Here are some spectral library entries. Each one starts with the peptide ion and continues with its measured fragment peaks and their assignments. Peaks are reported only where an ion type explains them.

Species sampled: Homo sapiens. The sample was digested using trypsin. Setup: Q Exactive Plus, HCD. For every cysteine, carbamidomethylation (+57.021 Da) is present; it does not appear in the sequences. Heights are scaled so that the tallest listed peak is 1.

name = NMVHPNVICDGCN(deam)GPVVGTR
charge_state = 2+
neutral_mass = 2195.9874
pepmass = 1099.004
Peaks
picco 175.119: 0.05 [y1]
picco 209.140: 0.04 [VH-28 internal]
picco 212.103: 0.04 [PN internal]
picco 218.096: 0.07 [a2]
picco 235.119: 0.07 [HP internal]
picco 237.135: 0.04 [VH internal]
picco 246.091: 0.18 [b2]
picco 311.172: 0.07 [PNV internal]
picco 317.165: 0.02 [a3]
picco 328.132: 0.01 [b3-17]
picco 333.188: 0.06 [y3]
picco 345.160: 0.16 [b3]
picco 368.175: 0.01 [MVH internal]
picco 415.232: 0.01 [y4-17]
picco 424.256: 0.02 [PNVI internal]
picco 432.257: 0.04 [y4]
picco 454.224: 0.11 [a4]
picco 465.192: 0.04 [b4-17]
picco 482.219: 0.30 [b4]
picco 628.380: 0.03 [y6]
picco 667.391: 0.01 [y7-18]
picco 668.378: 0.02 [y7-17]
picco 685.400: 1.00 [y7]
picco 693.314: 0.03 [b6]
picco 699.313: 0.02 [PNVICD internal]
picco 764.389: 0.03 [a7]
picco 782.418: 0.04 [y8-18]
picco 792.382: 0.05 [b7]
picco 800.428: 0.05 [y8]
picco 858.398: 0.05 [y16(2+)]
picco 905.468: 0.03 [b8]
picco 917.921: 0.08 [y17-18(2+)]
picco 926.926: 0.06 [y17(2+)]
picco 976.464: 0.01 [y18(2+)]
picco 1017.480: 0.16 [y10]
picco 1090.491: 0.05 [prec-17(2+)]
picco 1132.504: 0.02 [y11]
picco 1180.525: 0.04 [b10]
picco 1292.539: 0.06 [y12]
picco 1405.623: 0.05 [y13]
picco 1495.578: 0.02 [b13-17]
picco 1504.687: 0.02 [y14]
picco 1512.606: 0.10 [b13]
picco 1618.735: 0.03 [y15]
picco 1698.769: 0.02 [y16-17]
picco 1715.788: 0.28 [y16]
picco 1852.851: 0.03 [y17]
Estimated confidence: secure

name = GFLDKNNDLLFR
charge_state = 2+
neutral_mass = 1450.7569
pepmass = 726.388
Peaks
picco 120.081: 1.00 [immonium F]
picco 158.092: 0.11 [y1-17]
picco 175.119: 0.73 [y1]
picco 177.102: 0.88 [a2]
picco 201.124: 0.19 [LD-28 internal]
picco 205.098: 0.74 [b2]
picco 229.117: 0.17 [LD internal]
picco 244.130: 0.25 [DK internal]
picco 305.161: 0.14 [y2-17]
picco 318.182: 0.16 [b3]
picco 322.187: 0.25 [y2]
picco 342.201: 0.11 [DLL internal]
picco 435.274: 0.19 [y3]
picco 510.289: 0.24 [y8(2+)]
picco 548.358: 0.52 [y4]
picco 567.801: 0.14 [y9(2+)]
picco 624.342: 0.16 [y10(2+)]
picco 663.388: 0.13 [y5]
picco 777.429: 0.34 [y6]
picco 874.438: 0.14 [y7-17]
picco 891.470: 0.93 [y7]
picco 1019.564: 0.37 [y8]
picco 1117.559: 0.12 [y9-17]
picco 1134.593: 0.53 [y9]
picco 1247.676: 0.14 [y10]
Estimated confidence: secure

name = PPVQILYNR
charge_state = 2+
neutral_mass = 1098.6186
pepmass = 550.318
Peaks
picco 136.076: 0.70 [immonium Y]
picco 158.092: 0.19 [y1-17]
picco 175.119: 1.00 [y1]
picco 195.113: 0.24 [b2]
picco 294.182: 0.18 [b3]
picco 325.188: 0.46 [PVQ internal]
picco 391.198: 0.28 [LYN internal]
picco 422.242: 0.28 [b4]
picco 438.272: 0.16 [PVQI internal]
picco 452.225: 0.27 [y3]
picco 501.792: 0.16 [y8(2+)]
picco 565.310: 0.50 [y4]
picco 678.396: 0.57 [y5]
picco 789.427: 0.24 [y6-17]
picco 806.453: 0.97 [y6]
picco 905.521: 0.55 [y7]
picco 1002.574: 0.83 [y8]
Estimated confidence: secure